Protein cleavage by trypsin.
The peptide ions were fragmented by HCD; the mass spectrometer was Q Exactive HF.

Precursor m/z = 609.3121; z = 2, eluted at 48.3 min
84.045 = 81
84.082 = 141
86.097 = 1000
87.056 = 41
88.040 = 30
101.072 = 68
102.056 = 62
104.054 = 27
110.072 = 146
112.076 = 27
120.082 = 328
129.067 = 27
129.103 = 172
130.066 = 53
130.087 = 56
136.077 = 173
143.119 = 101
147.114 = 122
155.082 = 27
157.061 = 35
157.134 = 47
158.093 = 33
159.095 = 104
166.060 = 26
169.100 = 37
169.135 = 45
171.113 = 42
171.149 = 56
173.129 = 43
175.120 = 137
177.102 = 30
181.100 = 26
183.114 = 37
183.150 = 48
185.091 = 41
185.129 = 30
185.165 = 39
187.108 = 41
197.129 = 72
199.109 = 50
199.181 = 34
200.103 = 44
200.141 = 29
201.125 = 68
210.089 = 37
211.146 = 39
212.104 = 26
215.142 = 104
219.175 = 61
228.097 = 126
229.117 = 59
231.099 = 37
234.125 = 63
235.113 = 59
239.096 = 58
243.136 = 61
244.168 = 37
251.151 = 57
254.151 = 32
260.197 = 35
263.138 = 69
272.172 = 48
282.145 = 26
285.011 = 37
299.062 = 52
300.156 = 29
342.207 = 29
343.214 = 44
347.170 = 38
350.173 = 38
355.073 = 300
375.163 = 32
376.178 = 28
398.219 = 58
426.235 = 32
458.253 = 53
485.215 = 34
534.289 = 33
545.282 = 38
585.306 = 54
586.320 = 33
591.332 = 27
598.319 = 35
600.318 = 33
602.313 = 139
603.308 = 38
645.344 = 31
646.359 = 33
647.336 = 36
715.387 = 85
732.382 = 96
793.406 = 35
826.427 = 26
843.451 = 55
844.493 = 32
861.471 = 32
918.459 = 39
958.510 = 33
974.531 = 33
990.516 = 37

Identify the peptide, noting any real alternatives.
1) [+27.9949]-QAFQIGSPWR | 90%

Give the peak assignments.
175.12 [y1] | 458.25 [y3] | 545.28 [y4] | 602.31 [y5] | 715.39 [y6] | 843.45 [y7] | 990.52 [y8] | 157.06 [b1] | 228.10 [b2] | 375.16 [b3] | 158.09 [y1-NH3] | 826.43 [y7-NH3] | 210.09 [b2-H2O] | 485.22 [b4-H2O] | 129.07 [a1] | 200.10 [a2] | 347.17 [a3] | 84.05 [Imm-Q-NH3] | 86.10 [Imm-L/I] | 101.07 [Imm-Q] | 120.08 [Imm-F]

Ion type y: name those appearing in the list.
y1, y3, y4, y5, y6, y7 and y8.

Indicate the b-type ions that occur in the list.
b1, b2 and b3.